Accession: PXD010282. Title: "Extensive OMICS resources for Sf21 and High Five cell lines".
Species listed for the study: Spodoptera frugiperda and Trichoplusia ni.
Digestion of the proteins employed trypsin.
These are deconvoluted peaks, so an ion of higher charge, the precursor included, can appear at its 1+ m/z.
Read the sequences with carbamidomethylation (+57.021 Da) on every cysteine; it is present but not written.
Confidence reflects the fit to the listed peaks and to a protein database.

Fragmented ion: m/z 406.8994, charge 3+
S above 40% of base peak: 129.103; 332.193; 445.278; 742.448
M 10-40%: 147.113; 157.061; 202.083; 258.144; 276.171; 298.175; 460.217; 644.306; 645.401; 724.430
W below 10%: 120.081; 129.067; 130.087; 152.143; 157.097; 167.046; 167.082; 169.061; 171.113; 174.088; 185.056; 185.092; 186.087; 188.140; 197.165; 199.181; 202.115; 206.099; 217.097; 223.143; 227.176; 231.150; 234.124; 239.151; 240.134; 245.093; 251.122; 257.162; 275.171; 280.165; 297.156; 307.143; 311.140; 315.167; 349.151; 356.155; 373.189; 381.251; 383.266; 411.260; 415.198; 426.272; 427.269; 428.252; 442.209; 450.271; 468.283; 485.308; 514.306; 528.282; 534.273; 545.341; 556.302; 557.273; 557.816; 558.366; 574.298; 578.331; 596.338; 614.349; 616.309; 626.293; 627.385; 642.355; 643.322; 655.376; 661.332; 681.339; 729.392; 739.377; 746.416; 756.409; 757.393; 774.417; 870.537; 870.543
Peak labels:
mz,ion
147.113,y1
275.171,y2
332.193,y3
445.278,y4
223.143,y4²⁺
558.366,y5
742.448,y7
870.543,y8
202.083,b2
349.151,b3
574.298,b5
661.332,b6
774.417,b7
129.103,y1-H2O
130.087,y1-NH3
257.162,y2-H2O
258.144,y2-NH3
315.167,y3-NH3
427.269,y4-H2O
428.252,y4-NH3
627.385,y6-H2O
724.430,y7-H2O
557.816,y10-NH3²⁺
185.056,b2-NH3
460.217,b4-NH3
557.273,b5-NH3
643.322,b6-H2O
644.306,b6-NH3
756.409,b7-H2O
757.393,b7-NH3
528.282,b10-NH3²⁺
174.088,a2
746.416,a7
157.097,internal-PS-CO
167.082,internal-PS-H2O
171.113,internal-LG
185.092,internal-PS
186.087,internal-GQ
199.181,internal-LL-CO
227.176,internal-LL
276.171,internal-FK
280.165,internal-PSL-H2O
298.175,internal-PSL
411.260,internal-PSLL
426.272,internal-KPSL
468.283,internal-PSLLG
596.338,internal-PSLLGQ
120.081,imm F
Peptide matches:
* SNFKPSLLGQK	99%
PTMs: none
Elemental formula: C55H91N15O16
Calculated mass: 1217.6768 Da
Intensity explained: 78%
Backbone bonds with an ion: 9 of 10
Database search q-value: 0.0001
From protein: AP-2 complex subunit mu (LOC118268893, A0A2H1WBL6)
Measured neutral mass: 1217.676 Da
Residues whose order the peaks leave open: S1-N2